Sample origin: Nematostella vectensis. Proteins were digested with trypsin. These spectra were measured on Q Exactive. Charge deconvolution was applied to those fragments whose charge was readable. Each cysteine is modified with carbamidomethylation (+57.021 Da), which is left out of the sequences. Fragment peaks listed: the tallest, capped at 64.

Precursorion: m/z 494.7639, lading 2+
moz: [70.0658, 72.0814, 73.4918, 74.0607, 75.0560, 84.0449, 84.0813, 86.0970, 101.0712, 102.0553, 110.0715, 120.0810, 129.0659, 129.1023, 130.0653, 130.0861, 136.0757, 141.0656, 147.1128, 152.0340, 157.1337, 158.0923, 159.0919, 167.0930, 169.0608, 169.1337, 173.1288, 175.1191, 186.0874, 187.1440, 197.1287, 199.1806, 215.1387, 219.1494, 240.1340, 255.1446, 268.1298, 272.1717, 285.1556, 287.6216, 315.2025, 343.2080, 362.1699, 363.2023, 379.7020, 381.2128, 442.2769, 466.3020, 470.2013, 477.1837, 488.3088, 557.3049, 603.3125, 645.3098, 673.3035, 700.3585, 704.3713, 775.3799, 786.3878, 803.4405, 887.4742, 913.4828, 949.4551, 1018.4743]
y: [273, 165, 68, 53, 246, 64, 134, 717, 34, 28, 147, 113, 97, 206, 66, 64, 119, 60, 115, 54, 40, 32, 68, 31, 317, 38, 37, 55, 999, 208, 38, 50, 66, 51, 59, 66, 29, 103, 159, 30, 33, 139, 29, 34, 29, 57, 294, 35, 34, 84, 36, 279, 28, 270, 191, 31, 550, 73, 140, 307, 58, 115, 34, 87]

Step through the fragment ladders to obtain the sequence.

The precursor appears at m/z 494.7639 with charge 2+; its neutral mass is 987.513 Da.

Take water plus a proton (19.018) as the start and read the y series from the C-terminus:
y1 175.1191: +156.1013 = R
y2 272.1717: +97.0526 = P
y3 343.2080: +71.0363 = A
y4 442.2769: +99.0689 = V
y5 557.3049: +115.0280 = D
y6 704.3713: +147.0664 = F
y7 803.4405: +99.0692 = V
MH+ - last y ion: 185.08 = a gap (could be A + N, or G + Q, in either order)

With a proton (1.007) as the starting point, the b ladder from the N-terminus reads:
b2 186.0874: +185.0801 = a gap (could be A + N, or G + Q, in either order)
b3 285.1556: +99.0682 = V

Putting the steps together: [185.0801]VFDVAPR. This is not a full sequence.

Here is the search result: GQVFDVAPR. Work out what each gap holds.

GQ weighs 185.080, for the gap of 185.0801.
Peptide mass: 987.514 Da (calculated).

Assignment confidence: 0.99
Fragment matches:
m/z 70.07: P immonium
m/z 72.08: V immonium
m/z 84.04: Q-NH3 immonium
m/z 101.07: Q immonium
m/z 120.08: F immonium
m/z 158.09: a2
m/z 169.06: b2-NH3
m/z 175.12: y1
m/z 186.09: b2
m/z 255.14: y2-NH3
m/z 268.13: b3-NH3
m/z 272.17: y2
m/z 285.16: b3
m/z 343.21: y3
m/z 362.17: internal VFD
m/z 442.28: y4
m/z 557.30: y5
m/z 704.37: y6
m/z 803.44: y7
m/z 913.48: y8-H2O